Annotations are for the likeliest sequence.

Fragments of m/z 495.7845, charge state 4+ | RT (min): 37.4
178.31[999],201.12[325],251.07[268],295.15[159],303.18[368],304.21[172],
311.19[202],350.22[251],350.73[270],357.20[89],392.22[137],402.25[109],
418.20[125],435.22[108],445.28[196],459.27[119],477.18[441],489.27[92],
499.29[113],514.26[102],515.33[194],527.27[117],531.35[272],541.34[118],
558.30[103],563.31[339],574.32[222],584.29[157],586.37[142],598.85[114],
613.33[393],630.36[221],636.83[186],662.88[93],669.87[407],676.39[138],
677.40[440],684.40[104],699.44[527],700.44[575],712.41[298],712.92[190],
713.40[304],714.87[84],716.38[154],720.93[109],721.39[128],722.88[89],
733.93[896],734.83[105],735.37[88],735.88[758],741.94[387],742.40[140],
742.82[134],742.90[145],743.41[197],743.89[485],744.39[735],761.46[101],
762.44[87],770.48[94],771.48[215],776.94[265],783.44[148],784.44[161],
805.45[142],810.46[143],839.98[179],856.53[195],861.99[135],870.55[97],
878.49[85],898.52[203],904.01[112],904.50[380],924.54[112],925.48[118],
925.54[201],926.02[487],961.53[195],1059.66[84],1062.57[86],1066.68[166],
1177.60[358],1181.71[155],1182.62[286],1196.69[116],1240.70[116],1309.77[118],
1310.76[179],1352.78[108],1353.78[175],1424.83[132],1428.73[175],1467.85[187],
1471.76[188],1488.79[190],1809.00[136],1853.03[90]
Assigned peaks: y4 at 445.28; y5 at 574.32; y12^2 at 684.40; z5 at 558.30; z10^2 at 563.31; z12^2 at 676.39; z15^2 at 839.98; z16^2 at 904.50; b5 at 613.33; c2 at 303.18; c3 at 402.25; c4 at 515.33; c5 at 630.36; c7 at 856.53; c9^2 at 541.34; c10 at 1196.69; c10^2 at 598.85; c11^2 at 662.88; c13^2 at 776.94; c14^2 at 805.45; c15^2 at 861.99; c16^2 at 926.02; y7-H2O at 783.44; y7-H2O^2 at 392.22; z12+H at 1352.78; z16+H at 1809.00; z12+H M+1 at 1353.78
Sequence: REVIDLLKPDQVEGIQK
Est. probability: 99%
Mods: none | Elemental formula: C87H150N24O28 | Calculated monoisotopic mass: 1979.1051 Da | Precursor mass error: +1.9 ppm | Share of listed intensity explained: 24% | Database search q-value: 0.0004 | Species: Homo sapiens | Residues whose order the peaks leave open: K8-P9

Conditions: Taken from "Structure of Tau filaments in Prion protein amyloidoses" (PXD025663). organism=Homo sapiens. Recorded for this sample: material: frontal cortex; clinical group: Alzheimer disease; extract: sarkosyl-insoluble Tau fraction. Cleavage enzyme: trypsin. How were the spectra acquired? On Orbitrap Fusion Lumos, using EThcD.